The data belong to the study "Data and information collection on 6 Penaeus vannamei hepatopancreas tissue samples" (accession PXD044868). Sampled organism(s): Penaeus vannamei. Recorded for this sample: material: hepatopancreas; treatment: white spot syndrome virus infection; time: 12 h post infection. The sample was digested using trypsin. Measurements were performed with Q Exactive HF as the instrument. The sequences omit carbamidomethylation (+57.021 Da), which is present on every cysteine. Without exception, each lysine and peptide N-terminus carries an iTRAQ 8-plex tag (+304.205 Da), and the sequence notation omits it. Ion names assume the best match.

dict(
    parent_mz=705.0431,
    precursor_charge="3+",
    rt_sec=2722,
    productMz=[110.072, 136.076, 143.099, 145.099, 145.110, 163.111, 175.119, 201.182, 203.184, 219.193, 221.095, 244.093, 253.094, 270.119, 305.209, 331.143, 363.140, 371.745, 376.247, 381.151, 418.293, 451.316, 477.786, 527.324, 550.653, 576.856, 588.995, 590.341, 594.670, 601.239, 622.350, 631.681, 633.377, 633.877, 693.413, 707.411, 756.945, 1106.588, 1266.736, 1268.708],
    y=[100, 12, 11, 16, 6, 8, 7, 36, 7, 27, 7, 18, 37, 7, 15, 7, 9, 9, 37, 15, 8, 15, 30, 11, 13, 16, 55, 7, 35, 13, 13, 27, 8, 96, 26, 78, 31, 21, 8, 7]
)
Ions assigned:
H immonium	110.07
y2+	221.10
int. DQ	244.09
int. HD	253.09
y3-H2O+	331.14
b4++	371.75
b1+	376.25
int. HDQ	381.15
b6++	477.79
b7++	527.32
b8++	576.86
y5+	601.24
b9++	633.88
b10++	707.41
b11++	756.95
b9+	1266.74
Possible peptides:
* APIRPDVVNFVHDQMA - near certain, 99%
Modified residues: only the fixed ones; Elemental formula: C87[13C]7H149N26[15N]O26S; Calculated mass: 2112.1093 Da; Mass error: -0.9 ppm; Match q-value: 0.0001; Protein match: Large ribosomal subunit protein uL4 C-terminal domain-containing protein (C7M84_023806, A0A3R7SZH4); Residues: 34-49; Taxon: Penaeus vannamei; Neutral mass: 2112.107 Da; Cleavage: one end was not made by the enzyme